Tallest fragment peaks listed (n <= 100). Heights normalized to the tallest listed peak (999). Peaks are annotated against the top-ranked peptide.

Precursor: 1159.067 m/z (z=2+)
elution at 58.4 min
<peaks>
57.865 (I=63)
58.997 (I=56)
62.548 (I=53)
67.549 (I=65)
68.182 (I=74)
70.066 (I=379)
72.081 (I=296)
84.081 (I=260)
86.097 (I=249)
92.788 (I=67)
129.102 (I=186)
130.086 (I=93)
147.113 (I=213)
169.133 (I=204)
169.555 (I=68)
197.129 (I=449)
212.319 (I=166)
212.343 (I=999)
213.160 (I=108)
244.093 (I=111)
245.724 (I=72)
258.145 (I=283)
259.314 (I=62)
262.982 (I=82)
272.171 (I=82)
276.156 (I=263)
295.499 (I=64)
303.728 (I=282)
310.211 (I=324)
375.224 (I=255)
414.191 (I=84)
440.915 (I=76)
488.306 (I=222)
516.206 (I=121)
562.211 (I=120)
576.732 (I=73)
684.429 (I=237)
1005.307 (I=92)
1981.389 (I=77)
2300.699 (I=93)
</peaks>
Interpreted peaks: 147.113 [y1], 276.156 [y2], 375.224 [y3], 488.306 [y4], 684.429 [y6], 516.206 [b4], 129.102 [y1-18], 130.086 [y1-17], 258.145 [y2-18], 310.211 [int PVL], 562.211 [int PSFDD], 70.066 [imm P], 72.081 [imm V], 84.081 [imm K-17], 86.097 [imm L/I]
ID: DREDATDAVPSFDDVPVLVEK, 0.90
Calculated mass: 2316.1121 Da
Share of listed intensity explained: 49%
Order taken from the database: D1-D4, A5-V15, P16-V17

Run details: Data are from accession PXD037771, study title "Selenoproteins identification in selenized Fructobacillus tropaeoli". Species sampled: Fructobacillus tropaeoli. Experimental condition: strain: CRL 2034; material: cell-free extract; medium: MRSf; time: 24 h growth; extract: size-exclusion chromatography selenium peak fraction, trypsin digest. The protease here was trypsin. The peptide ions were fragmented by HCD; the mass spectrometer was Q Exactive HF.